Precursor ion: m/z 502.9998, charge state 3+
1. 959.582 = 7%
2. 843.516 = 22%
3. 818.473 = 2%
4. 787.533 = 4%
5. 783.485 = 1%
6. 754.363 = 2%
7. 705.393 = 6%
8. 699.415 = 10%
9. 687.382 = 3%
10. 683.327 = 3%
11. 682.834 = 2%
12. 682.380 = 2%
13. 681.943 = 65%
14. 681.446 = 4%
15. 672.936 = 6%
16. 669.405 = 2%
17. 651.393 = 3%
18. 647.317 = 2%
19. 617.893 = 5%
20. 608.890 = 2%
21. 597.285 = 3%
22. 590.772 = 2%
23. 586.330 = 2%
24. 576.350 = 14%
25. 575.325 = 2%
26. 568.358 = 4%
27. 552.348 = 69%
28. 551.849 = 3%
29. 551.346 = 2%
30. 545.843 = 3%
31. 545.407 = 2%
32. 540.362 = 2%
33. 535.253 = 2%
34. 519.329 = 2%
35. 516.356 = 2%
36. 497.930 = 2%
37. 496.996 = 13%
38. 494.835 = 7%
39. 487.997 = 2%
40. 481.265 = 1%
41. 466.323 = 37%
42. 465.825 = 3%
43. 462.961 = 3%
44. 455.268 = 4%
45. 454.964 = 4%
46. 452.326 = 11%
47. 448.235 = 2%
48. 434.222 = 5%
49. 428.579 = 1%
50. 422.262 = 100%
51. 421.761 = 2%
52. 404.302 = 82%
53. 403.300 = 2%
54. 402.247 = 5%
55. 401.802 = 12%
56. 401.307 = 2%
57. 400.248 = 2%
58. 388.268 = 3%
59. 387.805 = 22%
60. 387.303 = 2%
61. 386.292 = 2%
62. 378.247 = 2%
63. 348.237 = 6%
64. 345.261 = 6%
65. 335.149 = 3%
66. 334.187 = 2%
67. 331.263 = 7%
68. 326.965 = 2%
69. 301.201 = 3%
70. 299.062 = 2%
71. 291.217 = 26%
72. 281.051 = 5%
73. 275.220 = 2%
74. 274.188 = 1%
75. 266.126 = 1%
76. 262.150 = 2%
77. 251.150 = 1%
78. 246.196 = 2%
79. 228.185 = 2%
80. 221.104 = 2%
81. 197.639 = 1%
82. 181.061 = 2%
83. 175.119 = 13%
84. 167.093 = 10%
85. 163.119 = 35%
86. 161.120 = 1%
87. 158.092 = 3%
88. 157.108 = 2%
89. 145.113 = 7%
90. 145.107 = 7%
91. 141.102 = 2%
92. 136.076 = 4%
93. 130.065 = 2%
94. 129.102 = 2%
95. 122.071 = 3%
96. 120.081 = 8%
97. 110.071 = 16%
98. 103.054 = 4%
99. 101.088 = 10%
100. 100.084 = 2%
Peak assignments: y1 +K(+144.10) (291.217); y2 +L (404.302); y3 +D (519.329); y4 +G (576.350); y5 +E (705.393); y6 +L (818.473); y7++ +K(+144.10) (545.843); b2++ +(+144.10)-K(+144.10)K(+144.10) (345.261); b3++ +L (401.802); b4++ +E (466.323); b5++ +G (494.835); b6++ +D (552.348); b7++ +L (608.890); y1-NH3 (274.188); y2-H2O (386.292); y5-H2O (687.382); precursor-H2O+++ (496.996)
Peptide call: (+144.10)-K(+144.10)K(+144.10)LEGDLK(+144.10) (confidence 90%)
Elemental formula: C57[13C]12H123N15[15N]4O17 | Calculated mass: 1505.9628 Da | Matched intensity: 35% | Bonds covered: 7 of 7 | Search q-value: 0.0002 | Protein match: Myosin-11 (MYH11, P35749) | Taxon: Homo sapiens | Precursor neutral mass: 1505.978 Da | Residues whose order the peaks leave open: none

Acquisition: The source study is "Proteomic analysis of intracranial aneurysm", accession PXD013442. Biological source: Homo sapiens. Sample details: material: brain vessel tissue; groups in itraq mix: control and three intracranial aneurysm subgroups (pooled). Proteins were cut into peptides with trypsin. For these measurements the instrument was LTQ Orbitrap and fragmentation was done by HCD.